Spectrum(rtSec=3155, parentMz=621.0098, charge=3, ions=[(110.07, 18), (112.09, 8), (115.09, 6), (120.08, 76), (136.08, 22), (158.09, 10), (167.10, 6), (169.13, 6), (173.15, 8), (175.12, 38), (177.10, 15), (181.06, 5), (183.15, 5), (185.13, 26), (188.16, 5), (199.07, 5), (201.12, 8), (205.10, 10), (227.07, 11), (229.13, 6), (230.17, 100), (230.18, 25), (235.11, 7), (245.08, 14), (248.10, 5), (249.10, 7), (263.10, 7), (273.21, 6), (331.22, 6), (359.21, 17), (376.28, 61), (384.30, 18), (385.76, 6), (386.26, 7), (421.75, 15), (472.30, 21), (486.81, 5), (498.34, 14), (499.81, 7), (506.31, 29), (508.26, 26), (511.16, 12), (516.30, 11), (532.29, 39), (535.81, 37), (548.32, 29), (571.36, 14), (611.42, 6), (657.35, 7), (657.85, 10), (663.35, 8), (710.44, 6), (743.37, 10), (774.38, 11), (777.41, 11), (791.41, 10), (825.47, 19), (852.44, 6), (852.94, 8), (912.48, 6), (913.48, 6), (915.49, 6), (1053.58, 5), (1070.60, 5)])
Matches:
  [TMT6plex]-EIVRDLDQDGDK[TMT6plex] (near certain, 99%)
Elemental formula: C73[13C]8H135N19[15N]2O28; Calculated mass: 1859.9995 Da; Precursor mass error: +4.4 ppm; Matched intensity: 41%; Protein's organism: Homo sapiens; Neutral mass: 1860.008 Da; Order not shown by the fragments: R4-D5, L6-D7, G10-D11
Fragment assignments: Imm-R-NH3 = 112.09; intact tag = 230.17; a1+ = 331.22; b1+ = 359.21; y1+ = 376.28; b5++ = 421.75; b2+ = 472.30; b7++ = 535.81; y3+ = 548.32; b3+ = 571.36; b9++ = 657.35; b9++ 13C = 657.85; y4+ = 663.35; b4-NH3+ = 710.44; b11++ = 743.37; y5-NH3+ = 774.38; y5+ = 791.41; b5-NH3+ = 825.47; b7-NH3+ = 1053.58; b7+ = 1070.60

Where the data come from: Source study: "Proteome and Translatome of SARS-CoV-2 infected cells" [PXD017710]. The sample comes from Homo sapiens. Conditions of this sample: run type: fraction series; material: cells; fraction: 1. Protein digestion was performed with trypsin. The spectra come from Q Exactive HF, and fragmentation was by HCD.